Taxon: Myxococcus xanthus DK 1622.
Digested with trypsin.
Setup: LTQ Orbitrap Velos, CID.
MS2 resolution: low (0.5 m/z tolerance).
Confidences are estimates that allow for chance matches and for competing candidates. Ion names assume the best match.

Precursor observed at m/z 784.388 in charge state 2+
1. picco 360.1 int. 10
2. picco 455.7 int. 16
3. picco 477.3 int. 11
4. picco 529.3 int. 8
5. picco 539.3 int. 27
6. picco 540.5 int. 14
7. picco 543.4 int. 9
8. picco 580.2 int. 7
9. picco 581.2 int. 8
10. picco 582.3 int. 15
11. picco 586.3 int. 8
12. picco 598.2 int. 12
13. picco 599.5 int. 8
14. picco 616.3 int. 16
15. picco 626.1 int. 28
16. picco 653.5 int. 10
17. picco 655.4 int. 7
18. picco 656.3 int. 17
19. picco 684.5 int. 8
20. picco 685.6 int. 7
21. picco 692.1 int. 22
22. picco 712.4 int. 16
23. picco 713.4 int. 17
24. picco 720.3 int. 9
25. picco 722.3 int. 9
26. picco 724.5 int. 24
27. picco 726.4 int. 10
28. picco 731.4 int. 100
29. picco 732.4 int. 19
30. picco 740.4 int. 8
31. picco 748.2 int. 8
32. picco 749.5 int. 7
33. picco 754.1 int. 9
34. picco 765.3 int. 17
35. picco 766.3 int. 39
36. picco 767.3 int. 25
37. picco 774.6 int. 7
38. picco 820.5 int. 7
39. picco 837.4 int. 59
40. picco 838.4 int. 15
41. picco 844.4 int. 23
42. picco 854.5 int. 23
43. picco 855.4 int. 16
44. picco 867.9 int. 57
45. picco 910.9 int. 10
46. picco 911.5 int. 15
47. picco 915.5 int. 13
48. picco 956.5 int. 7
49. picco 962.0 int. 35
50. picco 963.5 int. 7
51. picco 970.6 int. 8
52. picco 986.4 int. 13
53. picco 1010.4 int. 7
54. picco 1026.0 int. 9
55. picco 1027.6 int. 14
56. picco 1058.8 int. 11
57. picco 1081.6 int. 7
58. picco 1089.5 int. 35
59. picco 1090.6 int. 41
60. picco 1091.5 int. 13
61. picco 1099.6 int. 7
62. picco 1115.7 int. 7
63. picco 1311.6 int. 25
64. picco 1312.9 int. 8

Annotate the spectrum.
731.4 [y6] | 844.4 [y7] | 915.5 [y8] | 986.4 [y9] | 1115.7 [y10] | 1311.6 [y12] | 656.3 [y12 2+] | 720.3 [y13 2+] | 582.3 [b6] | 724.5 [b8] | 837.4 [b9] | 1081.6 [b11] | 616.3 [y5-H2O] | 713.4 [y6-H2O] | 820.5 [b9-NH3] | 732.4 [y6 isotope] | 838.4 [b9 isotope]

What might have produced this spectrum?
- GAQPVEAAIPFEHTT, 99%

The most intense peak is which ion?
m/z 731.4 is due to y6, that is, the last 6 residues (PFEHTT), charge 1+.

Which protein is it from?
Lipoprotein (MXAN_4900, Q1D2R6), residues 138 to 152.

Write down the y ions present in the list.
y6, y7, y8, y9, y10, y12 and y13.

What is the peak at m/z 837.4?
Peak m/z 837.4 -> b9: the first 9 residues (GAQPVEAAI), charge 1+.